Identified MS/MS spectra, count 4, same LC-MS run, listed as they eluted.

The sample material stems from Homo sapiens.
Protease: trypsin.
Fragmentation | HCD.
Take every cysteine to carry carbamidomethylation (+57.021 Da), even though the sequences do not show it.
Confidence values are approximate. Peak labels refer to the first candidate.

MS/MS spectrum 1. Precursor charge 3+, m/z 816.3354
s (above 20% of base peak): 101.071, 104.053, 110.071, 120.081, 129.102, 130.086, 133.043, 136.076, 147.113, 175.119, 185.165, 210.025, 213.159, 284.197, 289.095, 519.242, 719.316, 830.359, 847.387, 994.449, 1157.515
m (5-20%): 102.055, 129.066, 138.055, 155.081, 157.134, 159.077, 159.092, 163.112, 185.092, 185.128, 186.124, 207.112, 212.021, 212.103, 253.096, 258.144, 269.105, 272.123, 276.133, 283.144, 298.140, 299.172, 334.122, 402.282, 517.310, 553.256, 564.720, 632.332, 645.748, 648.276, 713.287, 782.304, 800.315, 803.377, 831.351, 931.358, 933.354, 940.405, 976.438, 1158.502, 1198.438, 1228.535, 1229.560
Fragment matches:
147.11: y1
519.24: y4
648.28: y5
719.32: y6
847.39: y7
994.45: y8
1157.52: y9
1228.54: y10
269.11: b2
553.26: b5
713.29: b6
800.32: b7
931.36: b8
645.75: b11²⁺
129.10: y1-H2O
130.09: y1-NH3
258.14: y2-H2O
830.36: y7-NH3
976.44: y8-H2O
782.30: b7-H2O
276.13: FQ internal
289.10: CQ internal
101.07: Imm-Q
102.06: Imm-E
104.05: Imm-M
110.07: Imm-H
120.08: Imm-F
133.04: Imm-C(cam)
136.08: Imm-Y
Top hit: MHGNLCSMCQAYFQAENEEK
Confidence: 0.99
Monoisotopic mass: 2445.9810 Da | Error: +1.4 ppm

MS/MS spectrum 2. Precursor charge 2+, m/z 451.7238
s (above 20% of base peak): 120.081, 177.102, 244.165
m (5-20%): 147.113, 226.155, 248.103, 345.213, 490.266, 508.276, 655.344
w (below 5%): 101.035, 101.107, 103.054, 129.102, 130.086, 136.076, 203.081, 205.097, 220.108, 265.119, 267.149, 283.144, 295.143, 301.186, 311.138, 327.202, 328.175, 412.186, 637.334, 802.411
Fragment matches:
147.11: y1
244.17: y2
345.21: y3
508.28: y4
655.34: y5
328.18: y5²⁺
802.41: y6
101.04: b1
248.10: b2
129.10: y1-H2O
130.09: y1-NH3
226.16: y2-H2O
327.20: y3-H2O
490.27: y4-H2O
637.33: y5-H2O
220.11: a2
265.12: YT internal
267.15: FF-CO internal
283.14: FY-CO internal
295.14: FF internal
311.14: FY internal
412.19: FYT internal
101.11: Imm-K
120.08: Imm-F
136.08: Imm-Y
Top hit: [+43.0058]-GFFYTPK
Confidence: 0.99
Monoisotopic mass: 901.4334 Da | Error: -0.4 ppm

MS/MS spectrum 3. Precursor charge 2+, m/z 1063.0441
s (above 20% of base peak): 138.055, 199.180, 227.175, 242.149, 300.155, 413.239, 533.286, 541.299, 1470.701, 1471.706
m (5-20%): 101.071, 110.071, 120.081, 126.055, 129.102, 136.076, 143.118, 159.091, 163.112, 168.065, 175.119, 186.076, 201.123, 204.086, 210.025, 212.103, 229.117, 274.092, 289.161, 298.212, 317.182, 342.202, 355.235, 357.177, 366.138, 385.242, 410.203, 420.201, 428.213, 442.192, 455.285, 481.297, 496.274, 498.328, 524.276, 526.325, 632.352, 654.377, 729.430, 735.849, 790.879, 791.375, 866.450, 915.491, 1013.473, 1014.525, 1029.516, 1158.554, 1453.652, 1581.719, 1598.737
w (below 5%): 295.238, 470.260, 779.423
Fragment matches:
175.12: y1
289.16: y2
420.20: y3
533.29: y4
632.35: y5
779.42: y6
866.45: y7
1029.52: y8
1158.55: y9
1470.70: y12
735.85: y12²⁺
1598.74: y13
227.18: b2
298.21: b3
413.24: b4
526.33: b5
654.38: b6
1581.72: y13-NH3
790.88: y13-H2O²⁺
791.38: y13-NH3²⁺
199.18: a2
385.24: a4
498.33: a5
201.12: DL-CO internal
212.10: PN internal
229.12: DL internal
242.15: LQ internal
300.16: IAD internal
357.18: DLQ internal
428.21: ADLQ internal
442.19: PNTE internal
101.07: Imm-Q
120.08: Imm-F
136.08: Imm-Y
1471.71: y12 iso1
Top hit: LIADLQPNTEYSFVLMNR as its M+1 isotope
Confidence: 0.90
Monoisotopic mass: 2123.0721 Da

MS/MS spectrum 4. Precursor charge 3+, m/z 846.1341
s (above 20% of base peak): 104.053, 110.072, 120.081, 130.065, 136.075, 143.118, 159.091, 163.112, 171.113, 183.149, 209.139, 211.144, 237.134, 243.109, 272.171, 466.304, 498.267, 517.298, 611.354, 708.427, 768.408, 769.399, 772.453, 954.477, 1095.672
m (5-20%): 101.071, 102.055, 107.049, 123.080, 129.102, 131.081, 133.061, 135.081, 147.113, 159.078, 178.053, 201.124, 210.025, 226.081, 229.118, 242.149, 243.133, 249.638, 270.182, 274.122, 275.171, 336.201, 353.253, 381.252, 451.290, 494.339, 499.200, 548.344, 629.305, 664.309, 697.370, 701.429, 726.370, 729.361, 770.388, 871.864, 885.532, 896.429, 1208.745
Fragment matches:
147.11: y1
275.17: y2
517.30: y4
701.43: y6
772.45: y7
885.53: y8
1095.67: y10
548.34: y10²⁺
1208.75: y11
237.13: b2
336.20: b3
697.37: b6
768.41: b7
954.48: b8
664.31: b11²⁺
769.40: b13²⁺
129.10: y1-H2O
209.14: a2
183.15: LP-CO internal
211.14: LP internal
242.15: QL internal
243.11: NQ internal
243.13: IE internal
466.30: PLLAA internal
101.07: Imm-Q
102.06: Imm-E
104.05: Imm-M
110.07: Imm-H
136.08: Imm-Y
159.09: Imm-W
Top hit: HVVYPTAWMNQLPLLAAIEIQK as its M+1 isotope
Confidence: 0.90
Monoisotopic mass: 2534.3719 Da